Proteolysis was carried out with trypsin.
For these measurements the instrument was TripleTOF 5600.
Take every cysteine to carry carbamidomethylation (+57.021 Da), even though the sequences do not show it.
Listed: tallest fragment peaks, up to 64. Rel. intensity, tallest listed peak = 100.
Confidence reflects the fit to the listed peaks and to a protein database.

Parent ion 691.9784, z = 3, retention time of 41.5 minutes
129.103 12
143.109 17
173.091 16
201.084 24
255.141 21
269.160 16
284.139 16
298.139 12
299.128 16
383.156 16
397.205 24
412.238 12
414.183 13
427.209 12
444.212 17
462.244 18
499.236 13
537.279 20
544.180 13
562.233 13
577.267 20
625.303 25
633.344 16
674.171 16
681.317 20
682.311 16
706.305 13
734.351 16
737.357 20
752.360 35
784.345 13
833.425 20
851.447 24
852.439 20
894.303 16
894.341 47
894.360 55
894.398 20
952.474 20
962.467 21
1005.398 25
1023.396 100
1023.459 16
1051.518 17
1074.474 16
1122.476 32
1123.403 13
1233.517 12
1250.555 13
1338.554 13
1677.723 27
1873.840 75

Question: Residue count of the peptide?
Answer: Length: 18 residues.

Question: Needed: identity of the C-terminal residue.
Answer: Lysine, K.

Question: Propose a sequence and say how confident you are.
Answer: AEPVGPWSQVEGMEDWEK
Certainty: 0.99

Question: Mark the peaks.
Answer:
129.103 → y1-H2O
173.091 → a2
201.084 → b2
284.139 → int. PW
298.139 → b3
397.205 → b4
537.279 → int. PVGPW
577.267 → y4
706.305 → y5
737.357 → b7
894.360 → y7
1005.398 → y8-H2O
1023.396 → y8
1051.518 → b10
1122.476 → y9
1233.517 → y10-NH3
1250.555 → y10
1677.723 → y14
1873.840 → y16

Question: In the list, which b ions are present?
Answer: b2, b3, b4, b7 and b10.

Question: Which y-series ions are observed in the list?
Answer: y4, y5, y7, y8, y9, y10, y14 and y16.

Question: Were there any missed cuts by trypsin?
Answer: No missed cleavages.